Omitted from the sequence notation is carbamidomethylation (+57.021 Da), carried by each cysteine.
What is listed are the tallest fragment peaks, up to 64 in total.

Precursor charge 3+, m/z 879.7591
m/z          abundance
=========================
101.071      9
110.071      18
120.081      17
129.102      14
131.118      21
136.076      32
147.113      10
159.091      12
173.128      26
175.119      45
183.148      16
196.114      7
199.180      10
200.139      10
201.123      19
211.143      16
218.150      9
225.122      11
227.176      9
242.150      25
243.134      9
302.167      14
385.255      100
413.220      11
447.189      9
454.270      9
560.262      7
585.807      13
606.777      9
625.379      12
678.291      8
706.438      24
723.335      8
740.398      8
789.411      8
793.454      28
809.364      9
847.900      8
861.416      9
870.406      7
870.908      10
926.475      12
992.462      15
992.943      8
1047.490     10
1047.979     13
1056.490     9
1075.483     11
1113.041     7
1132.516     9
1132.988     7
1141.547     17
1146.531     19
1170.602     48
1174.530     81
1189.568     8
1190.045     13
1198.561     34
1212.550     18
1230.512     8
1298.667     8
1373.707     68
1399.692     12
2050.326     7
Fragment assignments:
mz,ion
1170.602,y9+
175.119,y1+
1198.561,y20++
242.150,b2+
110.071,immonium H
120.081,immonium F
1141.547,y19++
992.462,y16++
1047.979,b18-NH3++
585.807,y9++
1190.045,y20-NH3++
159.091,immonium W
625.379,y5+
1399.692,y11+
926.475,y7+
413.220,b4+
225.122,b2-NH3+
1047.490,b18-H2O++
101.071,immonium Q
1056.490,b18++
1132.516,y19-H2O++
1189.568,y20-H2O++
1298.667,y10+
740.398,y6+
1113.041,b19++
Best candidate: LQNGLQDCATHTQPFWDVLTHR - firm, 99%
Mods: only the fixed ones
Formula: C115H173N35O35S
Calculated mass: 2636.2554 Da
Precursor mass error: +0.0 ppm
Cleavages seen: 13 of 21
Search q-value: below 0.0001
Species: Mus musculus
Measured neutral mass: 2636.255 Da

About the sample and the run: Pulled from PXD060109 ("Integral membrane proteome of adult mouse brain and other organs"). Sample from Mus musculus. Sample details: genotype: wild type; material: spleen; extract: integral membrane fraction (carbonate-extracted); time: adult. The digestion used trypsin.